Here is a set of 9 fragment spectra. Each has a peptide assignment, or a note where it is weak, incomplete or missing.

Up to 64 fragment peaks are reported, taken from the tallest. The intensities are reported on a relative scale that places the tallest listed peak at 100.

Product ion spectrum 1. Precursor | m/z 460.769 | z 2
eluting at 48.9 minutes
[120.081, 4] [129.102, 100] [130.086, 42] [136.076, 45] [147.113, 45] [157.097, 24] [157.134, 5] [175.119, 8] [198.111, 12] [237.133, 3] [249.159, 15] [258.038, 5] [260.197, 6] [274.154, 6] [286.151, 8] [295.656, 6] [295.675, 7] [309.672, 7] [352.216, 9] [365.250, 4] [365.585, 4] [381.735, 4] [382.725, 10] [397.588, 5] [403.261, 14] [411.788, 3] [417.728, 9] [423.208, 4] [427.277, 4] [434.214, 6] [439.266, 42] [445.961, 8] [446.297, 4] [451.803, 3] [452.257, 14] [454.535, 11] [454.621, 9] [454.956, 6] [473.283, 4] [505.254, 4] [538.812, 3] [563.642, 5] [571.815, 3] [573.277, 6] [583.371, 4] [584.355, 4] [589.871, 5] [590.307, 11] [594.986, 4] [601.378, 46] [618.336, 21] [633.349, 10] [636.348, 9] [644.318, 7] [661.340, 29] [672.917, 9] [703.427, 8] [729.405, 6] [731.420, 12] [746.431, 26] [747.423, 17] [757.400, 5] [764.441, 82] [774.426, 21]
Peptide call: (carb)-LYNRAIK (90%)
Theoretical neutral mass: 919.5240 Da; Intensity explained: 62%
Peak identities:
[120.081, 4](n/a) [129.102, 100](a1) [130.086, 42](y1-NH3) [136.076, 45](immonium Y) [147.113, 45](y1) [157.097, 24](b1) [157.134, 5](n/a) [175.119, 8](n/a) [198.111, 12](n/a) [237.133, 3](n/a) [249.159, 15](n/a) [258.038, 5](n/a) [260.197, 6](y2) [274.154, 6](n/a) [286.151, 8](n/a) [295.656, 6](b4^2) [295.675, 7](n/a) [309.672, 7](n/a) [352.216, 9](n/a) [365.250, 4](n/a) [365.585, 4](n/a) [381.735, 4](n/a) [382.725, 10](y6^2) [397.588, 5](n/a) [403.261, 14](n/a) [411.788, 3](n/a) [417.728, 9](n/a) [423.208, 4](n/a) [427.277, 4](n/a) [434.214, 6](int YNR) [439.266, 42](n/a) [445.961, 8](n/a) [446.297, 4](n/a) [451.803, 3](n/a) [452.257, 14](p-NH3^2) [454.535, 11](n/a) [454.621, 9](n/a) [454.956, 6](n/a) [473.283, 4](n/a) [505.254, 4](int YNRA) [538.812, 3](n/a) [563.642, 5](n/a) [571.815, 3](n/a) [573.277, 6](b4-NH3) [583.371, 4](n/a) [584.355, 4](y5-NH3) [589.871, 5](n/a) [590.307, 11](b4) [594.986, 4](n/a) [601.378, 46](y5) [618.336, 21](n/a) [633.349, 10](a5) [636.348, 9](n/a) [644.318, 7](b5-NH3) [661.340, 29](b5) [672.917, 9](n/a) [703.427, 8](n/a) [729.405, 6](n/a) [731.420, 12](n/a) [746.431, 26](a6) [747.423, 17](n/a) [757.400, 5](b6-NH3) [764.441, 82](y6) [774.426, 21](b6)

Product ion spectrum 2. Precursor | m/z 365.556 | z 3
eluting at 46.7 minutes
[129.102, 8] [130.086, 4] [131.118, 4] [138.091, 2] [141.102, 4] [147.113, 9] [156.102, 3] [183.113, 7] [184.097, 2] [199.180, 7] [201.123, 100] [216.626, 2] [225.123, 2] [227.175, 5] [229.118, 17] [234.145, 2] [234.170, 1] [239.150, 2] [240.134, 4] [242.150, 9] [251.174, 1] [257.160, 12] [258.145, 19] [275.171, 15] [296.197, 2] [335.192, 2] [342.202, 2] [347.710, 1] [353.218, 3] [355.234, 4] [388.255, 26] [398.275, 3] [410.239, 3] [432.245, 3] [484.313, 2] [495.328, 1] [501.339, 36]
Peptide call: (carb)-LIKPPAPTSK (35%); else other (65%)
Peak identities:
[129.102, 8](a1) [130.086, 4](y1-NH3) [131.118, 4](n/a) [138.091, 2](n/a) [141.102, 4](n/a) [147.113, 9](y1) [156.102, 3](n/a) [183.113, 7](n/a) [184.097, 2](n/a) [199.180, 7](n/a) [201.123, 100](n/a) [216.626, 2](y4^2) [225.123, 2](n/a) [227.175, 5](n/a) [229.118, 17](n/a) [234.145, 2](y2) [234.170, 1](n/a) [239.150, 2](n/a) [240.134, 4](n/a) [242.150, 9](n/a) [251.174, 1](n/a) [257.160, 12](n/a) [258.145, 19](n/a) [275.171, 15](n/a) [296.197, 2](n/a) [335.192, 2](y3) [342.202, 2](n/a) [347.710, 1](n/a) [353.218, 3](n/a) [355.234, 4](n/a) [388.255, 26](n/a) [398.275, 3](b3) [410.239, 3](n/a) [432.245, 3](y4) [484.313, 2](n/a) [495.328, 1](b4) [501.339, 36](n/a)

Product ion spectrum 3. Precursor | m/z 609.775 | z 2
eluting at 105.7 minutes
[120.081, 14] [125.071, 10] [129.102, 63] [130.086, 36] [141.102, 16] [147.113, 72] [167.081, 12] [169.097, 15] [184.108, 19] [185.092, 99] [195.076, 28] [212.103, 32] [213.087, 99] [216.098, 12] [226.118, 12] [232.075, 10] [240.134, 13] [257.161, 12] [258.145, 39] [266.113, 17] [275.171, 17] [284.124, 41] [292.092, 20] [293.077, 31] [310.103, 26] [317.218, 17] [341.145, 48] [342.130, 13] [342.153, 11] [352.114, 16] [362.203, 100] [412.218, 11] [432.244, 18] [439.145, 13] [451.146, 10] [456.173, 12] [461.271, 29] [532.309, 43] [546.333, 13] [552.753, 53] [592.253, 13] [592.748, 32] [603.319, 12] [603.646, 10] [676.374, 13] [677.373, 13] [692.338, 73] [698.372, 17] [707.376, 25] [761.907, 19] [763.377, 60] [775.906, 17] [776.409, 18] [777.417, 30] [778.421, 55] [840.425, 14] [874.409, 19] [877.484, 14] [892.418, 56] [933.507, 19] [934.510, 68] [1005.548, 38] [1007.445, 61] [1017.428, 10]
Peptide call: NPDEAC(cam)AVSQK (99%)
Theoretical neutral mass: 1217.5347 Da; Intensity explained: 58%
Peak identities:
[120.081, 14](n/a) [125.071, 10](n/a) [129.102, 63](y1-H2O) [130.086, 36](y1-NH3) [141.102, 16](n/a) [147.113, 72](y1) [167.081, 12](n/a) [169.097, 15](n/a) [184.108, 19](a2) [185.092, 99](int PD-CO) [195.076, 28](b2-NH3) [212.103, 32](b2) [213.087, 99](int PD) [216.098, 12](int SQ) [226.118, 12](n/a) [232.075, 10](int AC(cam)) [240.134, 13](n/a) [257.161, 12](y2-H2O) [258.145, 39](y2-NH3) [266.113, 17](n/a) [275.171, 17](y2) [284.124, 41](n/a) [292.092, 20](n/a) [293.077, 31](n/a) [310.103, 26](b3-NH3) [317.218, 17](n/a) [341.145, 48](n/a) [342.130, 13](int PDE) [342.153, 11](n/a) [352.114, 16](n/a) [362.203, 100](y3) [412.218, 11](n/a) [432.244, 18](n/a) [439.145, 13](b4-NH3) [451.146, 10](n/a) [456.173, 12](b4) [461.271, 29](y4) [532.309, 43](y5) [546.333, 13](n/a) [552.753, 53](y10^2) [592.253, 13](n/a) [592.748, 32](n/a) [603.319, 12](n/a) [603.646, 10](n/a) [676.374, 13](n/a) [677.373, 13](n/a) [692.338, 73](y6) [698.372, 17](n/a) [707.376, 25](n/a) [761.907, 19](n/a) [763.377, 60](y7) [775.906, 17](n/a) [776.409, 18](n/a) [777.417, 30](n/a) [778.421, 55](n/a) [840.425, 14](n/a) [874.409, 19](y8-H2O) [877.484, 14](n/a) [892.418, 56](y8) [933.507, 19](n/a) [934.510, 68](n/a) [1005.548, 38](n/a) [1007.445, 61](y9) [1017.428, 10](n/a)

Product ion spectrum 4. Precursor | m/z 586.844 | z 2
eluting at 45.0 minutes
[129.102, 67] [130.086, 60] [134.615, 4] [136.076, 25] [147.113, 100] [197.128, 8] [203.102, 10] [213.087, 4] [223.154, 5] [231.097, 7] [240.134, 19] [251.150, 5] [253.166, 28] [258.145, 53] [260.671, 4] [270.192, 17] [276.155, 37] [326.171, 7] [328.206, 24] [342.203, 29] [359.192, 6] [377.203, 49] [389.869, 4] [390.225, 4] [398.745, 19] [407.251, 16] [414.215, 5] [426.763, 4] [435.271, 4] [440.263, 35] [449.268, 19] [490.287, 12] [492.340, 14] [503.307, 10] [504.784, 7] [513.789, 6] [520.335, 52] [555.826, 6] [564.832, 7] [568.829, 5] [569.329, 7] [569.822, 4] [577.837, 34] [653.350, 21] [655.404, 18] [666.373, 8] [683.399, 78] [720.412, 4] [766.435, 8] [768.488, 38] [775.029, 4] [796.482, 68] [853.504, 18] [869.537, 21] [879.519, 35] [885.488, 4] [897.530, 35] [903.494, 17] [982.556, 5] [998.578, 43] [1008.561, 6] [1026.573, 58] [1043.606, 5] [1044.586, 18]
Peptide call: LRHLYLTEK (99%)
Theoretical neutral mass: 1171.6713 Da; Intensity explained: 89%
Peak identities:
[129.102, 67](y1-H2O) [130.086, 60](y1-NH3) [134.615, 4](n/a) [136.076, 25](immonium Y) [147.113, 100](y1) [197.128, 8](n/a) [203.102, 10](int TE-CO) [213.087, 4](int TE-H2O) [223.154, 5](int HL-CO) [231.097, 7](int TE) [240.134, 19](n/a) [251.150, 5](int HL) [253.166, 28](b2-NH3) [258.145, 53](y2-H2O) [260.671, 4](b4^2) [270.192, 17](b2) [276.155, 37](y2) [326.171, 7](n/a) [328.206, 24](n/a) [342.203, 29](b5^2) [359.192, 6](y3-H2O) [377.203, 49](y3) [389.869, 4](n/a) [390.225, 4](b3-NH3) [398.745, 19](b6^2) [407.251, 16](b3) [414.215, 5](int HLY) [426.763, 4](n/a) [435.271, 4](n/a) [440.263, 35](b7-H2O^2) [449.268, 19](b7^2) [490.287, 12](y4) [492.340, 14](a4) [503.307, 10](b4-NH3) [504.784, 7](b8-H2O^2) [513.789, 6](b8^2) [520.335, 52](b4) [555.826, 6](n/a) [564.832, 7](n/a) [568.829, 5](n/a) [569.329, 7](n/a) [569.822, 4](n/a) [577.837, 34](p-H2O^2) [653.350, 21](y5) [655.404, 18](a5) [666.373, 8](b5-NH3) [683.399, 78](b5) [720.412, 4](n/a) [766.435, 8](y6) [768.488, 38](a6) [775.029, 4](n/a) [796.482, 68](b6) [853.504, 18](n/a) [869.537, 21](a7) [879.519, 35](b7-H2O) [885.488, 4](y7-H2O) [897.530, 35](b7) [903.494, 17](y7) [982.556, 5](n/a) [998.578, 43](a8) [1008.561, 6](b8-H2O) [1026.573, 58](b8) [1043.606, 5](n/a) [1044.586, 18](n/a)

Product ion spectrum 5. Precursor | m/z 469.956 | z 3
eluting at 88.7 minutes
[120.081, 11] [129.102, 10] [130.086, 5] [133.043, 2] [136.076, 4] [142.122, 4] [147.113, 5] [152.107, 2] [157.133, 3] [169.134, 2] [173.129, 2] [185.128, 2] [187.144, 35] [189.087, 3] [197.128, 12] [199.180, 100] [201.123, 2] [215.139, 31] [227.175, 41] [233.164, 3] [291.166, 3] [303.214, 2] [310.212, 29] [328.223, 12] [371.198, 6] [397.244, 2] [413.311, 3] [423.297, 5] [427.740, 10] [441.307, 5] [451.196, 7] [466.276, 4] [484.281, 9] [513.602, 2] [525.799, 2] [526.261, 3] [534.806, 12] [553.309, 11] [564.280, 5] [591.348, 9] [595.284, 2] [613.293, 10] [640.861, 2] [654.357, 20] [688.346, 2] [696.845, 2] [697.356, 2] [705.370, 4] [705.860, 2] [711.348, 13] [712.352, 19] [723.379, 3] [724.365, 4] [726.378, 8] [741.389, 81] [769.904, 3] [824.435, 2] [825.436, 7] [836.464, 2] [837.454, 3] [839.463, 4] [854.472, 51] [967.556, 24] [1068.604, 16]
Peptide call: LLLTLLSTSYRK (99%)
Theoretical neutral mass: 1406.8497 Da; Intensity explained: 81%
Peak identities:
[120.081, 11](n/a) [129.102, 10](y1-H2O) [130.086, 5](y1-NH3) [133.043, 2](n/a) [136.076, 4](immonium Y) [142.122, 4](n/a) [147.113, 5](y1) [152.107, 2](n/a) [157.133, 3](n/a) [169.134, 2](n/a) [173.129, 2](int LS-CO) [185.128, 2](n/a) [187.144, 35](int LT-CO) [189.087, 3](int ST) [197.128, 12](int LT-H2O) [199.180, 100](a2) [201.123, 2](int LS) [215.139, 31](int LT) [227.175, 41](b2) [233.164, 3](n/a) [291.166, 3](n/a) [303.214, 2](y2) [310.212, 29](int LLT-H2O) [328.223, 12](int LLT) [371.198, 6](y6^2) [397.244, 2](n/a) [413.311, 3](a4) [423.297, 5](b4-H2O) [427.740, 10](y7^2) [441.307, 5](b4) [451.196, 7](n/a) [466.276, 4](y3) [484.281, 9](y8^2) [513.602, 2](n/a) [525.799, 2](y9-H2O^2) [526.261, 3](n/a) [534.806, 12](y9^2) [553.309, 11](y4) [564.280, 5](n/a) [591.348, 9](y10^2) [595.284, 2](n/a) [613.293, 10](n/a) [640.861, 2](n/a) [654.357, 20](y5) [688.346, 2](n/a) [696.845, 2](n/a) [697.356, 2](n/a) [705.370, 4](n/a) [705.860, 2](n/a) [711.348, 13](n/a) [712.352, 19](n/a) [723.379, 3](y6-H2O) [724.365, 4](y6-NH3) [726.378, 8](n/a) [741.389, 81](y6) [769.904, 3](n/a) [824.435, 2](n/a) [825.436, 7](n/a) [836.464, 2](y7-H2O) [837.454, 3](y7-NH3) [839.463, 4](n/a) [854.472, 51](y7) [967.556, 24](y8) [1068.604, 16](y9)

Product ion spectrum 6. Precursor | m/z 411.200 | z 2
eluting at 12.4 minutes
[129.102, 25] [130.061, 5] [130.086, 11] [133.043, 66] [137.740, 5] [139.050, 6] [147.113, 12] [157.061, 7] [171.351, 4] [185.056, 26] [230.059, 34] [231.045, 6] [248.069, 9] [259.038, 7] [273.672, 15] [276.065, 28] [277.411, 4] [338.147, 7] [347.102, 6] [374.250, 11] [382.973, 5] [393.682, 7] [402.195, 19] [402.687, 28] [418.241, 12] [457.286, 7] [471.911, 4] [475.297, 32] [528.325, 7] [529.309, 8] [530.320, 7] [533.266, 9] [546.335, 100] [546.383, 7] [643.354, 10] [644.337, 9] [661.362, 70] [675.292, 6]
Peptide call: C(cam)DATRAK (98%)
Theoretical neutral mass: 820.3861 Da; Intensity explained: 76%
Peak identities:
[129.102, 25](y1-H2O) [130.061, 5](n/a) [130.086, 11](y1-NH3) [133.043, 66](a1) [137.740, 5](n/a) [139.050, 6](n/a) [147.113, 12](y1) [157.061, 7](n/a) [171.351, 4](n/a) [185.056, 26](n/a) [230.059, 34](n/a) [231.045, 6](n/a) [248.069, 9](a2) [259.038, 7](n/a) [273.672, 15](y5^2) [276.065, 28](b2) [277.411, 4](n/a) [338.147, 7](b6^2) [347.102, 6](b3) [374.250, 11](y3) [382.973, 5](n/a) [393.682, 7](n/a) [402.195, 19](p-H2O^2) [402.687, 28](p-NH3^2) [418.241, 12](n/a) [457.286, 7](y4-H2O) [471.911, 4](n/a) [475.297, 32](y4) [528.325, 7](y5-H2O) [529.309, 8](y5-NH3) [530.320, 7](n/a) [533.266, 9](n/a) [546.335, 100](y5) [546.383, 7](n/a) [643.354, 10](y6-H2O) [644.337, 9](y6-NH3) [661.362, 70](y6) [675.292, 6](b6)

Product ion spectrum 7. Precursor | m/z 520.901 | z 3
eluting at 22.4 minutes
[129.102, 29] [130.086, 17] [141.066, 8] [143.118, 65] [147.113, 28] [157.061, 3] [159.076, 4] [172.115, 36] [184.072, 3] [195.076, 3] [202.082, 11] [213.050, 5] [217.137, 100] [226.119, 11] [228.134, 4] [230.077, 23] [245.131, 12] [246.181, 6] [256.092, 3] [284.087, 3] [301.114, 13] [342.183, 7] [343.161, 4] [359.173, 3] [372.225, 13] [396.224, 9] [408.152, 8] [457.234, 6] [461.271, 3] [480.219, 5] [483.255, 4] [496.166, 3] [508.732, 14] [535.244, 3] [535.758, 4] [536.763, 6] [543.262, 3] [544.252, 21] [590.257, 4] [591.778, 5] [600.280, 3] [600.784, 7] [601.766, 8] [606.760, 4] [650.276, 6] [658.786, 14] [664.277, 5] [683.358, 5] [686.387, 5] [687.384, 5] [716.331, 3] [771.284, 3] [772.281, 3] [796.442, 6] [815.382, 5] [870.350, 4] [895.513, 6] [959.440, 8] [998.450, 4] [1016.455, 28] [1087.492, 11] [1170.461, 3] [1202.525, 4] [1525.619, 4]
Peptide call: MINDAGGSC(cam)H(cam)NTVK (90%)
Theoretical neutral mass: 1559.6821 Da; Intensity explained: 58%
Peak identities:
[129.102, 29](y1-H2O) [130.086, 17](y1-NH3) [141.066, 8](n/a) [143.118, 65](n/a) [147.113, 28](y1) [157.061, 3](n/a) [159.076, 4](n/a) [172.115, 36](n/a) [184.072, 3](int GGS-H2O) [195.076, 3](n/a) [202.082, 11](int GGS) [213.050, 5](n/a) [217.137, 100](a2) [226.119, 11](n/a) [228.134, 4](int IN) [230.077, 23](int ND) [245.131, 12](b2) [246.181, 6](y2) [256.092, 3](n/a) [284.087, 3](n/a) [301.114, 13](int NDA) [342.183, 7](n/a) [343.161, 4](int IND) [359.173, 3](b3) [372.225, 13](n/a) [396.224, 9](n/a) [408.152, 8](n/a) [457.234, 6](n/a) [461.271, 3](y4) [480.219, 5](y8^2) [483.255, 4](n/a) [496.166, 3](n/a) [508.732, 14](y9^2) [535.244, 3](y10-H2O^2) [535.758, 4](n/a) [536.763, 6](n/a) [543.262, 3](n/a) [544.252, 21](y10^2) [590.257, 4](n/a) [591.778, 5](n/a) [600.280, 3](n/a) [600.784, 7](n/a) [601.766, 8](y11^2) [606.760, 4](n/a) [650.276, 6](y12-NH3^2) [658.786, 14](y12^2) [664.277, 5](n/a) [683.358, 5](n/a) [686.387, 5](n/a) [687.384, 5](n/a) [716.331, 3](n/a) [771.284, 3](n/a) [772.281, 3](n/a) [796.442, 6](n/a) [815.382, 5](y6) [870.350, 4](n/a) [895.513, 6](n/a) [959.440, 8](y8) [998.450, 4](y9-H2O) [1016.455, 28](y9) [1087.492, 11](y10) [1170.461, 3](n/a) [1202.525, 4](y11) [1525.619, 4](n/a)

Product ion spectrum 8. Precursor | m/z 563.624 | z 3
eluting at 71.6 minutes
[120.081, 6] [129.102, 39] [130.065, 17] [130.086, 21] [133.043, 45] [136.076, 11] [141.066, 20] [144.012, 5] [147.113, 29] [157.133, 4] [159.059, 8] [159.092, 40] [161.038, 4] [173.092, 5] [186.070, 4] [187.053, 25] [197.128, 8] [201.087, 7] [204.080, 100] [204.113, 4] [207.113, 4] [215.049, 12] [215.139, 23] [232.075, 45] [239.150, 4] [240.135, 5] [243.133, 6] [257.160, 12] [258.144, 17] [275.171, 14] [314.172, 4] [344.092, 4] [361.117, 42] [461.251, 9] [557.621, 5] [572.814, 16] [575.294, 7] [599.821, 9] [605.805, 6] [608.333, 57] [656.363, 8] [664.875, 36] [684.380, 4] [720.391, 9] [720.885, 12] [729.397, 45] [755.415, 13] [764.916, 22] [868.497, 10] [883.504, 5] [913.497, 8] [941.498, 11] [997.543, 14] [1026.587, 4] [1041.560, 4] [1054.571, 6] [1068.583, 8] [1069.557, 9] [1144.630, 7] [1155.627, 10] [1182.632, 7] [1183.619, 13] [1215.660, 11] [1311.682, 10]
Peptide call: C(cam)AEIAAQRTINWQK (99%)
Theoretical neutral mass: 1687.8464 Da; Intensity explained: 72%
Peak identities:
[120.081, 6](n/a) [129.102, 39](y1-H2O) [130.065, 17](n/a) [130.086, 21](y1-NH3) [133.043, 45](a1) [136.076, 11](n/a) [141.066, 20](n/a) [144.012, 5](n/a) [147.113, 29](y1) [157.133, 4](n/a) [159.059, 8](n/a) [159.092, 40](immonium W) [161.038, 4](n/a) [173.092, 5](int AE-CO) [186.070, 4](n/a) [187.053, 25](n/a) [197.128, 8](int TI-H2O) [201.087, 7](int AE) [204.080, 100](a2) [204.113, 4](n/a) [207.113, 4](n/a) [215.049, 12](n/a) [215.139, 23](int TI) [232.075, 45](b2) [239.150, 4](n/a) [240.135, 5](n/a) [243.133, 6](int EI) [257.160, 12](y2-H2O) [258.144, 17](y2-NH3) [275.171, 14](y2) [314.172, 4](int AEI) [344.092, 4](n/a) [361.117, 42](b3) [461.251, 9](y3) [557.621, 5](p-H2O^3) [572.814, 16](y9^2) [575.294, 7](y4) [599.821, 9](y10-NH3^2) [605.805, 6](b11-H2O^2) [608.333, 57](y10^2) [656.363, 8](y11-NH3^2) [664.875, 36](y11^2) [684.380, 4](n/a) [720.391, 9](y12-H2O^2) [720.885, 12](y12-NH3^2) [729.397, 45](y12^2) [755.415, 13](n/a) [764.916, 22](y13^2) [868.497, 10](n/a) [883.504, 5](n/a) [913.497, 8](n/a) [941.498, 11](n/a) [997.543, 14](n/a) [1026.587, 4](n/a) [1041.560, 4](n/a) [1054.571, 6](n/a) [1068.583, 8](n/a) [1069.557, 9](n/a) [1144.630, 7](y9) [1155.627, 10](n/a) [1182.632, 7](n/a) [1183.619, 13](n/a) [1215.660, 11](y10) [1311.682, 10](n/a)

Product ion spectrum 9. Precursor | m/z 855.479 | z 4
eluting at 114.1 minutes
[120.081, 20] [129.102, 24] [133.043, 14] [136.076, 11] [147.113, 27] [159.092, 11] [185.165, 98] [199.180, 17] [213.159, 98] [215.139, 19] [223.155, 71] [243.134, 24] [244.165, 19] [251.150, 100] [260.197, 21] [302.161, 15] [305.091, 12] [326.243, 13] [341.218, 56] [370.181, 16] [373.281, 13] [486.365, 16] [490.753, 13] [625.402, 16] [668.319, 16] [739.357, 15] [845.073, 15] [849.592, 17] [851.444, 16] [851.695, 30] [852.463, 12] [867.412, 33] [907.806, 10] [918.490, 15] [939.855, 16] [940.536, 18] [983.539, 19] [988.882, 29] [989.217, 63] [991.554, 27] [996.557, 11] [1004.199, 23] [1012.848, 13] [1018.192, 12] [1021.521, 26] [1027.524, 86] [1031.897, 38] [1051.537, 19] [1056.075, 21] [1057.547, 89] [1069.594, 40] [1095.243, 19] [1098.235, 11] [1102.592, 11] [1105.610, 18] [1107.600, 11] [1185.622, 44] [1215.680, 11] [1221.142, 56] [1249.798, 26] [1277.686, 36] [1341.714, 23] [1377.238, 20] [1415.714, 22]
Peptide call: VLIEFSLLRLENPDEAC(cam)AVSQK(cam)HLILLIK (35%); else other (65%)
Peak identities:
[120.081, 20](immonium F) [129.102, 24](y1-H2O) [133.043, 14](immonium C(cam)) [136.076, 11](n/a) [147.113, 27](y1) [159.092, 11](n/a) [185.165, 98](a2) [199.180, 17](n/a) [213.159, 98](b2) [215.139, 19](n/a) [223.155, 71](n/a) [243.134, 24](n/a) [244.165, 19](n/a) [251.150, 100](n/a) [260.197, 21](y2) [302.161, 15](n/a) [305.091, 12](n/a) [326.243, 13](b3) [341.218, 56](n/a) [370.181, 16](n/a) [373.281, 13](y3) [486.365, 16](y4) [490.753, 13](n/a) [625.402, 16](y10^2) [668.319, 16](n/a) [739.357, 15](n/a) [845.073, 15](n/a) [849.592, 17](y7) [851.444, 16](n/a) [851.695, 30](n/a) [852.463, 12](n/a) [867.412, 33](n/a) [907.806, 10](n/a) [918.490, 15](n/a) [939.855, 16](y24^3) [940.536, 18](n/a) [983.539, 19](n/a) [988.882, 29](y25^3) [989.217, 63](y25^3 iso1) [991.554, 27](n/a) [996.557, 11](y17^2) [1004.199, 23](n/a) [1012.848, 13](n/a) [1018.192, 12](n/a) [1021.521, 26](n/a) [1027.524, 86](b18-NH3^2) [1031.897, 38](y26^3) [1051.537, 19](n/a) [1056.075, 21](n/a) [1057.547, 89](n/a) [1069.594, 40](y27^3) [1095.243, 19](n/a) [1098.235, 11](n/a) [1102.592, 11](n/a) [1105.610, 18](n/a) [1107.600, 11](n/a) [1185.622, 44](n/a) [1215.680, 11](n/a) [1221.142, 56](n/a) [1249.798, 26](y10) [1277.686, 36](n/a) [1341.714, 23](n/a) [1377.238, 20](n/a) [1415.714, 22](n/a)

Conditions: Proteins were cut into peptides with trypsin. Tandem mass spectra were obtained on Orbitrap Exploris 480 by means of HCD fragmentation.